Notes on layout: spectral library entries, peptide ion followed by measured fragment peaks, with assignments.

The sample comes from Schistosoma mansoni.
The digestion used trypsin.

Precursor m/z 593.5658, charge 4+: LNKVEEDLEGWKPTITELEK
170.060[2];
171.113[2];
183.113[6];
187.087[3];
187.144[20] internal-TI-CO;
199.180[22];
201.123[12] internal-VE-CO;
207.113[2];
209.092[5];
211.107[3] b2-NH3;
215.139[11] internal-TI;
226.119[7];
227.066[1] internal-ED-H2O;
227.176[13];
228.134[6] b2;
229.118[6] internal-VE;
231.098[5] internal-TE;
234.145[5];
239.095[1];
240.134[3];
241.082[1];
243.133[3] internal-LE;
243.146[4] internal-NK;
244.108[2] internal-GW;
245.077[1] internal-ED;
258.144[7] y2-H2O;
258.159[2];
276.155[5] y2;
285.009[4];
286.155[2];
294.181[1];
297.155[2];
300.062[1];
303.502[1];
315.166[4];
315.184[1];
339.203[1] b3-NH3;
341.180[1];
342.213[2] internal-NKV;
344.182[4] internal-ITE;
345.177[2];
355.070[6];
356.108[1];
356.229[1] b3;
358.159[2] internal-VEE;
363.188[1];
389.240[8] y3;
393.418[1];
393.444[1];
395.230[1];
437.286[4] b4-H2O;
455.298[8] b4;
506.261[2];
518.283[5] y4;
524.274[1];
529.807[2] y9(2+);
533.293[7];
542.281[2] internal-PTITE;
563.181[1];
584.339[3] b5;
595.302[5];
601.281[2];
619.329[16] y5;
621.286[5];
637.353[1];
655.369[2] internal-PTITEL;
670.352[8];
711.133[9];
715.326[4];
721.363[1] b12(2+);
732.412[5] y6;
777.379[3];
777.912[2];
783.453[2];
784.410[1];
810.399[2] b7-H2O;
811.381[5] b7-NH3;
828.409[24] b7;
833.463[4] y7;
884.484[3];
908.413[3];
912.500[7] y8-H2O;
930.514[100] y8;
941.490[1] b8;
952.492[1];
999.506[6] y17-H2O(2+);
1005.471[2];
1043.517[2];
1058.604[4] y9;
1062.489[2];
1110.537[7] b10-NH3;
1127.571[3] b10;
1176.538[2];
1196.611[2];
1240.656[2];
1301.703[2] y11;
1327.696[2];
1573.628[6];
2263.586[2];
2425.290[2]
Reliability: 99%

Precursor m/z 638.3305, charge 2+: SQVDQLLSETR
101.071[22] immonium Q;
102.055[24] immonium E;
105.066[54];
110.071[41];
120.081[85];
129.102[58];
130.086[29];
136.076[62];
143.118[14];
147.113[37];
149.023[30];
165.102[11];
171.112[11];
173.129[11];
175.119[51] y1;
181.061[26];
183.113[13];
187.144[9];
197.128[17];
199.071[17] b2-NH3;
199.180[10];
201.123[69];
215.139[33];
216.098[100] b2;
229.117[11];
243.133[17];
244.092[14];
247.107[10];
257.123[10];
260.196[8];
270.145[5];
274.187[11];
276.166[30] y2;
278.153[9];
288.202[8];
298.140[4] b3-NH3;
312.154[5] internal-LSE-H2O;
315.165[21] b3;
317.175[16];
330.165[3] internal-LSE;
341.182[2];
343.162[9] internal-QVD;
352.152[3];
357.178[9] internal-DQL;
359.162[2];
380.146[3];
391.238[4];
405.206[6] y3;
446.257[4];
447.219[3];
460.266[2];
469.278[7];
470.266[2];
475.218[4] y4-NH3;
486.267[2];
491.242[7];
492.240[28] y4;
506.269[5];
517.271[8];
543.295[3];
545.330[4];
554.300[9];
577.301[6];
588.301[3] y5-NH3;
605.323[39] y5;
609.303[2];
621.284[3];
623.324[3];
640.359[4];
648.333[5];
658.372[8];
669.328[5];
701.856[2];
718.410[21] y6;
719.401[8];
742.302[4];
757.399[2];
770.371[11];
821.403[2];
828.453[3] y7-H2O;
829.449[15];
829.903[3];
834.386[3];
846.467[40] y7;
861.396[2];
867.458[2];
905.472[2];
921.422[7];
922.407[2];
944.472[5] y8-NH3;
961.492[60] y8;
984.478[2];
998.481[2];
1060.560[45] y9;
1062.554[4];
1130.552[7];
1137.611[3];
1231.596[3];
1285.611[16];
1401.702[10]
Reliability: 99%

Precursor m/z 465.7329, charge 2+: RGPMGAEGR
65.380[3];
70.066[68] immonium P;
72.082[5];
79.871[5];
82.730[3];
82.970[3];
84.045[4] immonium E-H2O;
84.081[30];
86.097[19];
87.056[4];
88.990[4];
99.769[4];
100.051[7];
101.071[3];
101.883[3];
102.056[12] immonium E;
110.072[14];
112.087[29] immonium R-NH3;
112.569[3];
112.628[4];
115.087[34];
116.071[3];
120.081[15];
125.645[3];
129.102[34];
129.107[3];
130.086[7];
136.076[19];
143.082[11];
145.325[4];
147.106[4];
147.113[15];
157.108[19] y1-H2O;
158.093[21] y1-NH3;
163.548[3];
169.109[9];
175.119[34] y1;
197.104[9] b2-NH3;
198.623[23];
200.228[3];
207.113[12];
215.115[17] y2-NH3;
224.195[4];
232.141[76] y2;
262.151[3];
303.522[4];
339.391[5];
345.213[5];
404.523[7];
440.263[6];
442.221[8] b4;
457.720[3];
489.244[10] y5;
570.279[14] b6;
586.333[10];
620.281[8] y6;
671.328[50] a7;
682.298[10] b7-NH3;
699.326[62] b7;
717.334[30] y7;
756.343[7] b8;
774.359[68] y8;
827.823[6];
894.750[7];
895.121[7];
913.431[10];
930.459[100] precursor;
940.949[8]
Reliability: 99%